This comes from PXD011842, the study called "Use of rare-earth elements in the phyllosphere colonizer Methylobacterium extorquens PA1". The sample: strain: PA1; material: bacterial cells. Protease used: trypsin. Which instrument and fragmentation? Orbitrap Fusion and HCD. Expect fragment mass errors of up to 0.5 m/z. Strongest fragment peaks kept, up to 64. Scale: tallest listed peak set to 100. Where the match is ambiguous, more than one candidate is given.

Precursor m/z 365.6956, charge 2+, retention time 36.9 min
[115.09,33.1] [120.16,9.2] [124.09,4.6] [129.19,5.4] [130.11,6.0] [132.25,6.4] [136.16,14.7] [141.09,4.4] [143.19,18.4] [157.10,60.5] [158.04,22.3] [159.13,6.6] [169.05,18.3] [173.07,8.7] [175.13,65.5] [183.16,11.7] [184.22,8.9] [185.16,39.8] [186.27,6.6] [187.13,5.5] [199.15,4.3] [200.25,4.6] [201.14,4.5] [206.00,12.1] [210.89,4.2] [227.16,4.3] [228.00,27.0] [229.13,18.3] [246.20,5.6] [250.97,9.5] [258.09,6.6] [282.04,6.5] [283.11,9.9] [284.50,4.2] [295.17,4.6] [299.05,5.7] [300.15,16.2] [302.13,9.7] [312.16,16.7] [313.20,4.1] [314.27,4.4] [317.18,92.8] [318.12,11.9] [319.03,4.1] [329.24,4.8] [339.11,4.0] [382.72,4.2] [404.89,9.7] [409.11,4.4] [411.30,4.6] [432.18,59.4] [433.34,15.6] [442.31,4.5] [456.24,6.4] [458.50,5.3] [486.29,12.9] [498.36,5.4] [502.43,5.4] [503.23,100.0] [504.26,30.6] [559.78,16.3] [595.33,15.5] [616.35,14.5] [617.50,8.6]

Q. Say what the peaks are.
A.
y1 +R 175.13
y2 +A 246.20
y3 +A 317.18
y4 +D 432.18
y5 +A 503.23
y1-18 157.10
y3-17 300.15
b3-17 282.04
y4 isotope 433.34
y5 isotope 504.26

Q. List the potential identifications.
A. QVADAAR
Estimated probability: 99%
Next best: none in contention